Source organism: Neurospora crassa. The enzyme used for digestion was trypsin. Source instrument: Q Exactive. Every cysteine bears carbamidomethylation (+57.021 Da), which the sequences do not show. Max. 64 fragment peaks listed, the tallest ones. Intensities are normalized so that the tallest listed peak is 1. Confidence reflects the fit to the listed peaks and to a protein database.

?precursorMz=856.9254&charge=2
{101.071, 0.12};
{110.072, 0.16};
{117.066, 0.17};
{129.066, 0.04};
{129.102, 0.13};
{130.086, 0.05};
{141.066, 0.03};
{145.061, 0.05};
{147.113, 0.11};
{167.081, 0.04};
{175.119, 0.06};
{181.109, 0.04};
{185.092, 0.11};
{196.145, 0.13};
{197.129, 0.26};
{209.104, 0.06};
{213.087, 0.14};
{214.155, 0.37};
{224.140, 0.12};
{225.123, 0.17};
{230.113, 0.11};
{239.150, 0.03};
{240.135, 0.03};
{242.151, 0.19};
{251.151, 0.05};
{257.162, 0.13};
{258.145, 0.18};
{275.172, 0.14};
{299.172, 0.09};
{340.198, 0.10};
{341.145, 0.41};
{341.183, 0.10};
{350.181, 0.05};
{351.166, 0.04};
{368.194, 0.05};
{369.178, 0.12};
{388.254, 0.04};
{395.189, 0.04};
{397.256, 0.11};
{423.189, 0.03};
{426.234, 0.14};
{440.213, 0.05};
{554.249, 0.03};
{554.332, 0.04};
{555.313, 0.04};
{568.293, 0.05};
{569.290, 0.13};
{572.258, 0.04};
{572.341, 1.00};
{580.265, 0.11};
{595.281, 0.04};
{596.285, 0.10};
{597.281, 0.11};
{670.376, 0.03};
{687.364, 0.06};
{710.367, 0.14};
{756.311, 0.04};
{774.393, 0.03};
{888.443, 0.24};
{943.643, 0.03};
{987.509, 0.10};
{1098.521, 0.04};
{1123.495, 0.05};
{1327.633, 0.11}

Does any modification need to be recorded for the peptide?
No modification to report.

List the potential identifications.
1. QLGSPDQVNSDPSLQK, 99%

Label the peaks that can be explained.
101.071: a1, 117.066: GS-CO internal, 129.102: y1-H2O, 130.086: y1-NH3, 145.061: GS internal, 147.113: y1, 167.081: SP-H2O internal, 185.092: SP internal, 213.087: PD internal, 214.155: a2, 224.140: b2-H2O, 225.123: b2-NH3, 242.151: b2, 257.162: y2-H2O, 258.145: y2-NH3, 275.172: y2, 299.172: b3, 341.145: PDQ internal, 368.194: b4-H2O, 369.178: b4-NH3, 388.254: y3, 426.234: PSLQ internal, 440.213: PDQV internal, 554.332: y5-H2O, 555.313: y5-NH3, 572.341: y5, 580.265: b6-H2O, 687.364: y6, 774.393: y7, 888.443: y8, 987.509: y9, 1123.495: b11-H2O, 1327.633: y12